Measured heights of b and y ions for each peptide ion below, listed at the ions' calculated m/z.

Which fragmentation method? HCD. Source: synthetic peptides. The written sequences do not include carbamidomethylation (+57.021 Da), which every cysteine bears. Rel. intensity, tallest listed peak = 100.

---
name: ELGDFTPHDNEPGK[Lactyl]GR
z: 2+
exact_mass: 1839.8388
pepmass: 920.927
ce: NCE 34
peak_mz: [1178.55,586.33,589.78,944.44,829.42,175.12,541.25,1081.50,1279.60,1255.52,232.14]
y: [100,68,45,34,33,25,21,19,17,9,8]
annotation: ["y10","y5","y10^2","y8","y7","y1","y9^2","y9","y11","b11","y2"]

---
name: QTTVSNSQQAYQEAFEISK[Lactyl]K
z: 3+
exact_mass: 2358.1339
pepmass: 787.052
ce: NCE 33
peak_mz: [434.26,1023.54,894.49,823.46,547.34,676.39,347.23,1151.59,1314.66,230.11,147.11,1385.69,1045.49,430.23,718.34,631.30,974.45,1513.75,846.40,517.26,331.16,1208.55,657.83]
y: [100,71,70,64,54,48,40,40,36,24,24,20,18,16,12,10,7,7,7,6,6,4,2]
annotation: ["y3","y8","y7","y6","y4","y5","y2","y9","y10","b2","y1","y11","b10","b4","b7","b6","b9","y12","b8","b5","b3","b11","y10^2"]

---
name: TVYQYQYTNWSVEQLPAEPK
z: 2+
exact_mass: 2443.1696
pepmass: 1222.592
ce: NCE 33
peak_mz: [541.30,244.17,201.12,654.38,147.11,492.25,911.48,364.19,1097.58,373.21,444.25,1283.66,655.31,782.44]
y: [100,66,26,13,11,10,8,8,7,6,5,5,4,4]
annotation: ["y5","y2","b2","y6","y1","b4","y8","b3","y10","y3","y4","y11","b5","y7"]

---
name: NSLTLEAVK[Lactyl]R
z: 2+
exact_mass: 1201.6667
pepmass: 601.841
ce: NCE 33
peak_mz: [888.51,674.38,787.47,545.34,1001.60,202.08,315.17,175.12,474.30,375.24,416.21,1088.63,501.30]
y: [100,60,54,38,25,24,22,17,13,9,8,3,1]
annotation: ["y7","y5","y6","y4","y8","b2","b3","y1","y3","y2","b4","y9","y8^2"]

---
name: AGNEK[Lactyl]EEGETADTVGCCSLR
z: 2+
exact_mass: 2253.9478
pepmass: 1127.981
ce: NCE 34
peak_mz: [752.33,175.12,243.11,372.15,572.27,375.24,129.07]
y: [100,28,19,14,14,13,10]
annotation: ["b14^2","y1","b3","b4","b5","y3","b2"]

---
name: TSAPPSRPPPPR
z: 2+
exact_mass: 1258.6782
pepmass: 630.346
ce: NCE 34
peak_mz: [563.33,500.79,697.36,175.12,536.31,1085.57,397.71,189.09,446.24,494.76,903.52,369.22,1000.57,579.82,466.28,260.12,357.18,272.17,360.22,349.19,452.26]
y: [100,88,53,40,21,21,20,19,18,15,14,13,10,10,9,9,7,6,6,5,5]
annotation: ["y5","y9^2","b7","y1","y10^2","b11","b8^2","b2","b9^2","b10^2","y8","y3","y9","y11^2","y4","b3","b4","y2","y6^2","b7^2","y8^2"]

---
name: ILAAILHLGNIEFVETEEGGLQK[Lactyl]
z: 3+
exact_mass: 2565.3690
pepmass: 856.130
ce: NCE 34
peak_mz: [1062.49,1258.75,227.18,933.45,1016.63,1129.71,298.21,832.40,110.07,861.42,369.25,1161.56,732.48,1405.82,1308.63,845.56,703.36,482.33]
y: [100,78,71,71,63,40,35,34,32,31,29,28,24,23,22,21,20,20]
annotation: ["y9","b12","b2","y8","b10","b11","b3","y7","y1^2","y15^2","b4","y10","b7","b13","y11","b8","y6","b5"]

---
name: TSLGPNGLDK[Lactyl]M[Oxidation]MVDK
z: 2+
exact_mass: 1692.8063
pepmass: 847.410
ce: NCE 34
peak_mz: [262.14,954.43,1124.53,147.11,839.40,189.09,668.32,492.25,639.28,1238.58,1067.51,1335.63,1392.65,696.83,359.19,302.17,627.31]
y: [100,91,79,67,53,53,47,43,38,38,35,32,29,20,15,14,13]
annotation: ["y2","y7","y9","y1","y6","b2","y11^2","y4","y5","y10","y8","y11","y12","y12^2","b4","b3","b7"]

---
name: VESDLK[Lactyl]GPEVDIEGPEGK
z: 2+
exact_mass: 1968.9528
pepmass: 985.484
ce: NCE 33
peak_mz: [1226.59,487.25,1169.57,616.29,1426.71,229.12,844.40,431.18,729.38,316.15,430.23,204.13,544.26,943.47,333.18,744.38,147.11,585.29,1539.79,1072.52,713.86]
y: [100,56,40,28,27,26,20,19,19,13,13,10,9,9,4,4,4,3,3,2,2]
annotation: ["y12","y5","y11","y6","y13","b2","y8","b4","y7","b3","y4","y2","b5","y9","y3","b6","y1","y11^2","y14","y10","y13^2"]

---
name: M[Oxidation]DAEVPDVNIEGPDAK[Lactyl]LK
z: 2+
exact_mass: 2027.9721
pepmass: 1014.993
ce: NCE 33
peak_mz: [1467.77,463.15,334.11,263.07,800.45,929.49,1156.62,743.43,562.22,531.35,1255.69,1042.58,1566.84,460.31,260.20,147.11,1370.72,1695.88]
y: [100,81,61,56,42,23,21,15,14,13,12,12,8,7,4,4,3,3]
annotation: ["y13","b4","b3","b2","y7","y8","y10","y6","b5","y4","y11","y9","y14","y3","y2","y1","y12","y15"]

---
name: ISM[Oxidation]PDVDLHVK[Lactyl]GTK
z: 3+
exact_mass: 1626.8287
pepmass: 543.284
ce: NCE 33
peak_mz: [147.11,640.85,201.12,505.30,969.54,1280.68,604.37,305.18,427.76,1068.60,741.43,534.81,1183.63,592.32,854.51,714.36]
y: [100,94,55,31,31,27,21,18,17,16,15,15,14,12,12,10]
annotation: ["y1","y11^2","b2","y4","y8","y11","y5","y3","y7^2","y9","y6","y9^2","y10","y10^2","y7","y12^2"]

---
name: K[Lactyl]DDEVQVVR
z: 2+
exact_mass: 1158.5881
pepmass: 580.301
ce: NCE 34
peak_mz: [175.12,501.31,316.15,431.18,844.45,373.26,274.19,600.38,959.48,729.43]
y: [100,38,34,33,28,27,25,21,16,12]
annotation: ["y1","y4","b2","b3","y7","y3","y2","y5","y8","y6"]

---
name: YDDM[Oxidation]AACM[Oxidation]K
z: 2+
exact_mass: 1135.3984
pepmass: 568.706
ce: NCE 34
peak_mz: [394.12,279.10,294.15,147.11,541.16,683.23,612.20]
y: [100,78,60,32,9,6,6]
annotation: ["b3","b2","y2","y1","b4","b6","b5"]

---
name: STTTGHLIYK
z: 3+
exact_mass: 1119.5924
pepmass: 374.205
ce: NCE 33
peak_mz: [310.18,147.11,189.09,423.26,730.42,365.72,337.21,536.34,673.40,831.47]
y: [100,93,37,37,35,29,26,23,18,16]
annotation: ["y2","y1","b2","y3","y6","y6^2","y5^2","y4","y5","y7"]